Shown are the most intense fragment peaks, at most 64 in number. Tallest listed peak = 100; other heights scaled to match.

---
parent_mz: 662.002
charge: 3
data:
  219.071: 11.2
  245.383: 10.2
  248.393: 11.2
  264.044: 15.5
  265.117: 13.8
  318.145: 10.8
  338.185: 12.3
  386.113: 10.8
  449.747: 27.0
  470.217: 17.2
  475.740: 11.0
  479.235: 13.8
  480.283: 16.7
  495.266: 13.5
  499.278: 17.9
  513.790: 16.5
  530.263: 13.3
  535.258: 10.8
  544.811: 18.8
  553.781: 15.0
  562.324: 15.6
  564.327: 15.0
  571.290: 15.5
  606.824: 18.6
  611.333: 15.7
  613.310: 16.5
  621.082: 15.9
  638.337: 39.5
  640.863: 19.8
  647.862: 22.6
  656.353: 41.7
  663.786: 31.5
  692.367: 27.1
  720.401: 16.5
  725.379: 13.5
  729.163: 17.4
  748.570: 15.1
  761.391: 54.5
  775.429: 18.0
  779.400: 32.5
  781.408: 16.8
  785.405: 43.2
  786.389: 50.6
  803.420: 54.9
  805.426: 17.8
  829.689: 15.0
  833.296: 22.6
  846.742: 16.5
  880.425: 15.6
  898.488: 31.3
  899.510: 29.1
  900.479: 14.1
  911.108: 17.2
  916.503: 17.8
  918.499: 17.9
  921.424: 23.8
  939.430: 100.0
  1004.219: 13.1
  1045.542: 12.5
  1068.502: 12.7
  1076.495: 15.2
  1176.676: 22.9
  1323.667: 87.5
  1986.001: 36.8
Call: no confident match
Neutral mass: 1982.984 Da

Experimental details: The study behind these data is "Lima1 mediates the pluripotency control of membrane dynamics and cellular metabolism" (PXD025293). Sampled organism(s): Mus musculus. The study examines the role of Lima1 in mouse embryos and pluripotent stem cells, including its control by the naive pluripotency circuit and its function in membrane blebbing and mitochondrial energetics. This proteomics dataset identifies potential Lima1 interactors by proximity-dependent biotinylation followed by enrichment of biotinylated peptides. Enzymatic digestion was performed using trypsin. The data come from timsTOF Pro. Note that fragments of known charge are reported as if singly charged.